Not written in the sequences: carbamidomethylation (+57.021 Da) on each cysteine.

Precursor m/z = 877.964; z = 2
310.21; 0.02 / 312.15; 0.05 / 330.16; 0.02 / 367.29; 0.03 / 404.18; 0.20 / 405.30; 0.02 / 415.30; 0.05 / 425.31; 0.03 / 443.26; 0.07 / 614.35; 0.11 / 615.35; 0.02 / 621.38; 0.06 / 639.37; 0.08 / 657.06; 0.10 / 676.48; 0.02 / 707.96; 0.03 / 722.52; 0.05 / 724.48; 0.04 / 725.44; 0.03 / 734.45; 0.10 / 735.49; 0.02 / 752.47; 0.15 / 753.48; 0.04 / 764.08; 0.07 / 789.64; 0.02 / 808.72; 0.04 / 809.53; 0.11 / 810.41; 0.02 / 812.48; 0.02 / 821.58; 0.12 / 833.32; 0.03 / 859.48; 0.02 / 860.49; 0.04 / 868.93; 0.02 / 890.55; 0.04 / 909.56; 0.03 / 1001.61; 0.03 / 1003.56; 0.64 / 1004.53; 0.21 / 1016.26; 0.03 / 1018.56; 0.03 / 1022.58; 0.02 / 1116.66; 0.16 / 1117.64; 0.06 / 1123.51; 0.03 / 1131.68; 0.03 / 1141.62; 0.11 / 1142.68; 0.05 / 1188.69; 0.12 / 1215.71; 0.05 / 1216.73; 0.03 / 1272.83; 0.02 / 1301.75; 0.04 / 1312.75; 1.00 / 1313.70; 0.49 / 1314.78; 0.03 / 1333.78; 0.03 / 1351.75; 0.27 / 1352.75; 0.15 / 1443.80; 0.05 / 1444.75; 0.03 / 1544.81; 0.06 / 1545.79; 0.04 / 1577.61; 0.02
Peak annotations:
- 404.18: y3 +PCK
- 614.35: y5 +PI
- 1003.56: y8 +PYE
- 1116.66: y9 +L
- 1215.71: y10 +V
- 1312.75: y11 +P
- 657.06: y11^2
- 1443.80: y12 +M
- 722.52: y12^2
- 1544.81: y13 +T
- 821.58: y14^2 +P
- 312.15: b3 +LPT
- 443.26: b4 +M
- 639.37: b6 +PV
- 752.47: b7 +L
- 1141.62: b10 +PYE
- 1351.75: b12 +PI
- 425.31: b4-H2O
- 621.38: b6-H2O
- 734.45: b7-H2O
- 1123.51: b10-H2O
- 1333.78: b12-H2O
- 415.30: a4
- 724.48: a7
- 405.30: y3 isotope
- 615.35: y5 isotope
- 735.49: b7-H2O isotope
- 753.48: b7 isotope
- 1004.53: y8 isotope
- 1117.64: y9 isotope
- 1142.68: b10 isotope
- 1216.73: y10 isotope
- 1313.70: y11 isotope
- 1352.75: b12 isotope
- 1444.75: y12 isotope
- 1545.79: y13 isotope
Shortlist:
#1 LPTMPVLPYEPIPCK [0.99]
Elemental formula: C82H131N17O21S2 | Calculated mass: 1753.9147 Da | Intensity explained: 83% | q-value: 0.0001 | Protein match: Protein transport protein SEC23 (CHLRE_03g180850v5, A8JH39) | Residues: 43-57 | Protein's organism: Chlamydomonas reinhardtii | Precursor neutral mass: 1753.913 Da | Order taken from the database: P8-E10, P11-I12, P13-K15

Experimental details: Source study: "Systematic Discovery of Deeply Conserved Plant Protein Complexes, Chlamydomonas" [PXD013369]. Species of origin: Chlamydomonas reinhardtii. Digest: trypsin. Peptide fragmentation: CID. Fragment masses are of low resolution, good to about 0.5 m/z.